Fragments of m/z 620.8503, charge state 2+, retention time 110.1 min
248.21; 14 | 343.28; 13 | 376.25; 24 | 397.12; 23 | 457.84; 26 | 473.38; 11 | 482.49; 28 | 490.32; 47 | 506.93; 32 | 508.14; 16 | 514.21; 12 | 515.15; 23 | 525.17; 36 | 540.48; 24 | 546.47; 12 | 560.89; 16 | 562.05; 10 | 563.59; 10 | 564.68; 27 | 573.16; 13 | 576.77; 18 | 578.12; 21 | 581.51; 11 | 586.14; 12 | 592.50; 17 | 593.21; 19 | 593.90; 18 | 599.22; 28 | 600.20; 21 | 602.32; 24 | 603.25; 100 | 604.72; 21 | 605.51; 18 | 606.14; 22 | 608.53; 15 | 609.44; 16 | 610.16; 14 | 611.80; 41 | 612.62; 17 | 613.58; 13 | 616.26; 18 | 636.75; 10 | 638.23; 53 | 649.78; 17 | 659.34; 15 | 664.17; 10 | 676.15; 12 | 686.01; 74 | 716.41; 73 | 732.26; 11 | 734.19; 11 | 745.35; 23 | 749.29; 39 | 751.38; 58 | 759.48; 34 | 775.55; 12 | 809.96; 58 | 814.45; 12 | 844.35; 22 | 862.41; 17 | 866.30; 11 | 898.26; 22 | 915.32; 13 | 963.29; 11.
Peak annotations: {"y3 +AC(triox)R": 397.12, "y4 +Q": 525.17, "y5 +I": 638.23, "y6 +I": 751.38, "y6^2": 376.25, "y7 +F": 898.26, "b1 +(tmt)-L": 343.28, "b2 +F": 490.32, "b3 +I": 603.25, "b4 +I": 716.41, "p-18^2": 611.80}
Sequence: (tmt)-LFIIQAC(triox)R
Assignment confidence: 80%
Precursor neutral mass: 1239.686 Da

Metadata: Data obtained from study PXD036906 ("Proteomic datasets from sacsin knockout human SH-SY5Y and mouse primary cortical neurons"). Species sampled: Mus musculus. Digestion: trypsin. Fragmentation used: CID. MS2 resolution: low (0.5 m/z tolerance).